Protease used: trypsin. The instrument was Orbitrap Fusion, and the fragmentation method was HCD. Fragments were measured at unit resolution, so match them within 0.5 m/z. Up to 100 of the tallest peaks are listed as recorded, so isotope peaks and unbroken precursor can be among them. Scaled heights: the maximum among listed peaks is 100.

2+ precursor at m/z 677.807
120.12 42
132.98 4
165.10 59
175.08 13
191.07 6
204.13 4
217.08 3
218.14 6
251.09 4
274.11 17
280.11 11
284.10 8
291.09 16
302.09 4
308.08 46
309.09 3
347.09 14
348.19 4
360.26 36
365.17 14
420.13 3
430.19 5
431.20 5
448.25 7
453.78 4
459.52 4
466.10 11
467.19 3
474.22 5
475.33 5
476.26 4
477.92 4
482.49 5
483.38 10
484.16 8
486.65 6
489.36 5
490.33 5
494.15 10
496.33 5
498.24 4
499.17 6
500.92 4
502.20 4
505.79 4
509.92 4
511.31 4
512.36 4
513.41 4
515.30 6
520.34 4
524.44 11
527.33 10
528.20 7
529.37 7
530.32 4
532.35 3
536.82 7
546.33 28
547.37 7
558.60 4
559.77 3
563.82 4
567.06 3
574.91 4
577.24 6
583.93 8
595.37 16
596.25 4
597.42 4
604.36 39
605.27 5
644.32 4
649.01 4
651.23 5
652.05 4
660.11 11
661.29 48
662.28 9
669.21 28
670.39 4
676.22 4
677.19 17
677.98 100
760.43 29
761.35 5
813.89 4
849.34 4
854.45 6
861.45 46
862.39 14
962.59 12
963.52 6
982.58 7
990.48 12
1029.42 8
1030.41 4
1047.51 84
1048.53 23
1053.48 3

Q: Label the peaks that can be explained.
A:
  175.08 y(1) +R
  360.26 y(3) +GK
  546.33 y(5) +AD
  661.29 y(6) +D
  760.43 y(7) +V
  861.45 y(8) +T
  990.48 y(9) +E
  1047.51 y(10) +G
  524.44 y(10)^2
  604.36 y(11)^2 +C[Carbamidomethyl]
  308.08 b(2) +FC[Carbamidomethyl]
  365.17 b(3) +G
  494.15 b(4) +E
  529.37 y(5)-NH3
  644.32 y(6)-NH3
  1029.42 y(10)-H2O
  291.09 b(2)-NH3
  347.09 b(3)-H2O
  577.24 b(5)-H2O
  280.11 a(2)
  466.10 a(4)
  595.37 b(5) or y(11)-H2O^2
  669.21 parent-H2O^2
  547.37 y(5)+i
  662.28 y(6)+i
  761.35 y(7)+i
  1048.53 y(10)+i

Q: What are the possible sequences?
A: FC[Carbamidomethyl]GETVDADGKR
Posterior probability: 99%

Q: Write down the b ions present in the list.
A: b2, b3 and b4.

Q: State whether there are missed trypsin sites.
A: Cleavage did not occur after K11; the total is 1.